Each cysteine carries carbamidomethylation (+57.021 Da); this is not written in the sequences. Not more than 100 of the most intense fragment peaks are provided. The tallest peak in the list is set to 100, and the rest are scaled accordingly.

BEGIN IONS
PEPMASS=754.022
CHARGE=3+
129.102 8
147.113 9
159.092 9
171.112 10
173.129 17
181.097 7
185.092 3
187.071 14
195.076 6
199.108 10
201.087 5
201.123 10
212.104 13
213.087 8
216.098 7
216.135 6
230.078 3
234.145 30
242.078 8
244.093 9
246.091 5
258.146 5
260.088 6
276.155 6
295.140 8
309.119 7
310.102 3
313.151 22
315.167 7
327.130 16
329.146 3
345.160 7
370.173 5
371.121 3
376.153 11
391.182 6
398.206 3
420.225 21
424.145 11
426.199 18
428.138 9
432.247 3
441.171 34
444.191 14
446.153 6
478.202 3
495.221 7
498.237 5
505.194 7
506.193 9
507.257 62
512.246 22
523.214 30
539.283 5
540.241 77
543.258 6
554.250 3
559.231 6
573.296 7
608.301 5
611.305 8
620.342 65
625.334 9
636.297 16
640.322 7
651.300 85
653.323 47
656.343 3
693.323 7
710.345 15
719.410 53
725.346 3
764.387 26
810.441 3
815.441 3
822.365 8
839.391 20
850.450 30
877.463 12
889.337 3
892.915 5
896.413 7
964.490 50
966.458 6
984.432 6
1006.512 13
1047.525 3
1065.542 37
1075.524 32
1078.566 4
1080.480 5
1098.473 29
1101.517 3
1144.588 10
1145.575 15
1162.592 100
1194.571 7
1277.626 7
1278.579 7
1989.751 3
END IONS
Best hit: NPDNVIGEGSDPTNMVISWSK
Confidence: confident
Explained intensity: 75%
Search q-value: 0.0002
From protein: Hemolin (LOC113502124, A0A7E5WF33)
Position in protein: 710-730
Taxon: Trichoplusia ni
Precursor neutral mass: 2259.044 Da
Residues the ladder does not order: N1-P2
Marked peaks: y1 (147.11); y2 (234.15); y3 (420.23); y4 (507.26); y5 (620.34); y6 (719.41); y7 (850.45); y8 (964.49); y9 (1065.54); y10 (1162.59); y11 (1277.63); b2 (212.10); b3 (327.13); b4 (441.17); b5 (540.24); b6 (653.32); b7 (710.35); b8 (839.39); b9 (896.41); b11 (1098.47); y1-H2O (129.10); y2-H2O (216.14); y9-H2O (1047.53); y10-H2O (1144.59); y10-NH3 (1145.58); b2-NH3 (195.08); b3-H2O (309.12); b3-NH3 (310.10); b4-NH3 (424.15); b5-NH3 (523.21); b6-NH3 (636.30); b7-NH3 (693.32); b8-NH3 (822.37); a5 (512.25); a6 (625.33); internal-IG (171.11); internal-IS-CO (173.13); internal-PT-H2O (181.10); internal-PD-CO (185.09); internal-GE (187.07); internal-PT (199.11); internal-IS (201.12); internal-PD (213.09); internal-TN (216.10); internal-DN (230.08); internal-GSD-H2O (242.08); internal-GEG (244.09); internal-NM (246.09); internal-GSD (260.09); internal-PTN-H2O (295.14); internal-PTN (313.15); internal-DNV (329.15); internal-NMV (345.16); internal-PDNV (426.20); internal-PTNM (444.19); internal-PDNVI (539.28); internal-PTNMV (543.26); internal-PTNMVI (656.34); Imm-W (159.09)

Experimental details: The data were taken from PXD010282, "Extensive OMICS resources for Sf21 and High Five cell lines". Species in the dataset: Spodoptera frugiperda and Trichoplusia ni. Experimental condition: strain: High Five; material: cells; extract: tryptic peptides, high pH reversed-phase prefractionated; method: MaxQuant Andromeda peak list, HCD FTMS. The sample was digested using trypsin. The peak lists were processed by MaxQuant, which moves fragments of known charge to their 1+ m/z.